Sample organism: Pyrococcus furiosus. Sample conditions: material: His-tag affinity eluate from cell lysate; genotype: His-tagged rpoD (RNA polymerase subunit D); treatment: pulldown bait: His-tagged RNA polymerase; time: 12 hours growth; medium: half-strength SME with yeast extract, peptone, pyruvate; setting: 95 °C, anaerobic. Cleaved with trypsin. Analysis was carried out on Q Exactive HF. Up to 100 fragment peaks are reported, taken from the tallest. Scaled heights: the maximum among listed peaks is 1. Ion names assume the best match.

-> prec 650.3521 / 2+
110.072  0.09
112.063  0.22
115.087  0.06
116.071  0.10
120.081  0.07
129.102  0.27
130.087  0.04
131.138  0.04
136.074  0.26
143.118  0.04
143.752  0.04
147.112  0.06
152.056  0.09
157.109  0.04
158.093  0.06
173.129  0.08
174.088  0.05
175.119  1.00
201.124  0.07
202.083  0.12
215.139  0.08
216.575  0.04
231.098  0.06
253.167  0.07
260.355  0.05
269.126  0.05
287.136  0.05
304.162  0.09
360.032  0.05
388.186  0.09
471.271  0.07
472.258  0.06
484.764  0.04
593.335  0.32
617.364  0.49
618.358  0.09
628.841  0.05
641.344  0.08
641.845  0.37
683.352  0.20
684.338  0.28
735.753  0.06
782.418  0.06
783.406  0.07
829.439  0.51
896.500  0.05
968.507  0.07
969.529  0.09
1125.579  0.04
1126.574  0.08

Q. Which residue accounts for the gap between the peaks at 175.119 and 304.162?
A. The observed gap, 129.043, agrees with the residue mass of glutamate (E), 129.043.

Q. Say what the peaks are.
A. 175.119 y1 +R, 304.162 y2 +E, 617.364 y5 +VLT, 829.439 y7 +PD, 593.335 y10++ +SIR, 202.083 b2 +NS, 471.271 b4 +IR, 683.352 b6 +PD, 782.418 b7 +V, 1125.579 b10 +LTE, 157.109 y1-H2O, 158.093 y1-NH3, 287.136 y2-NH3, 388.186 y3-NH3, 968.507 y8-NH3, 484.764 y8-NH3++, 174.088 a2, 641.344 parent-H2O++, 641.845 parent-NH3++, 173.129 int(SI-CO), 201.124 int(SI), 215.139 int(LT), 231.098 int(TE)

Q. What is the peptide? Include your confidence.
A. NSIRPDVLTER [fairly confident, 90%]